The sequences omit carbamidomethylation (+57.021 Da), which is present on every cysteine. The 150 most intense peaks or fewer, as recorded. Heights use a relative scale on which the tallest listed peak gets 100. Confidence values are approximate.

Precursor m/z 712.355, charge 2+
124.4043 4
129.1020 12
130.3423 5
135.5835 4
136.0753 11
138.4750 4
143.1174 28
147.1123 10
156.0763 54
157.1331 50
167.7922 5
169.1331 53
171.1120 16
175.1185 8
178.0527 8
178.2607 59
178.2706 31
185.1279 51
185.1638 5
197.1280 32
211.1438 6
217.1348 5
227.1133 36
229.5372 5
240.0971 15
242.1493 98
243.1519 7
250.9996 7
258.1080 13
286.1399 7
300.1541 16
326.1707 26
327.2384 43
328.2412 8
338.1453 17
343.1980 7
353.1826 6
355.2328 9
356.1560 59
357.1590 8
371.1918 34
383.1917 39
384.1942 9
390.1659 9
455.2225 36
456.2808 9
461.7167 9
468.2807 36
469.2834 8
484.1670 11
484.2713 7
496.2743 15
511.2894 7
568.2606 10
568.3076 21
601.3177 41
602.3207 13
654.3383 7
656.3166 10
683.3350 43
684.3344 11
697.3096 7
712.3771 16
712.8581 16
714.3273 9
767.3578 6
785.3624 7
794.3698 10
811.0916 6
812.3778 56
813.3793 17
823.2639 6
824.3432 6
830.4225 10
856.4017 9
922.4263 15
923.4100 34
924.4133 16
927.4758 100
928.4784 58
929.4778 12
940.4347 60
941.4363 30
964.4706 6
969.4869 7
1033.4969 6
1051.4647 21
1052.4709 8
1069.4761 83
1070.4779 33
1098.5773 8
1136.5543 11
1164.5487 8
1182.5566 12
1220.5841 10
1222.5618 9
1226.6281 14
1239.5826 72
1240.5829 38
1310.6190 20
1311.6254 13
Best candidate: IAGLEQEDLVEAH (secure)
Calculated mass: 1422.6991 Da
Backbone bonds with an ion: 12 of 12
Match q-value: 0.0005
Protein: NAD-dependent protein deacetylase (SIRT2, A0A0A0MVF2)
Peptide ends: one end was not made by the enzyme
Fragment matches: b3 242.1493, y9 1069.4761, y11 1239.5826, y8 940.4347, y3 356.1560, y7 812.3778, y1 156.0763, b2 185.1279, a2 157.1331, y6 683.3350, a4 327.2384, y11 M+1 1240.5829, y2 227.1133, y4 455.2225, y8-NH3 923.4100, int. LEQ 371.1918, y9 M+1 1070.4779, y8 M+1 941.4363, int. GL-CO 143.1174, y9-H2O 1051.4647, y5 568.3076, y12 1310.6190, y3-H2O 338.1453, y7 M+1 813.3793, int. GLE 300.1541, int. GL 171.1120, y8-NH3 M+1 924.4133, int. EQ-H2O 240.0971, y8-H2O 922.4263, y12 M+1 1311.6254, int. EQ 258.1080, y10 1182.5566, y6 M+1 684.3344, y7-H2O 794.3698, b4 355.2328, y8-H2O²⁺ 461.7167, a5 456.2808, y11-NH3 1222.5618, b8 856.4017, y9-H2O M+1 1052.4709, y10-H2O 1164.5487, y3 M+1 357.1590, a4 M+1 328.2412, b9 969.4869, b5 484.2713, b3 M+1 243.1519, int. LEQ-H2O 353.1826

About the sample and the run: The sample: organism: Papio (baboon). Peptides were generated by digestion with trypsin. The fragmentation method was HCD, and the measurements were made on Orbitrap Fusion Lumos.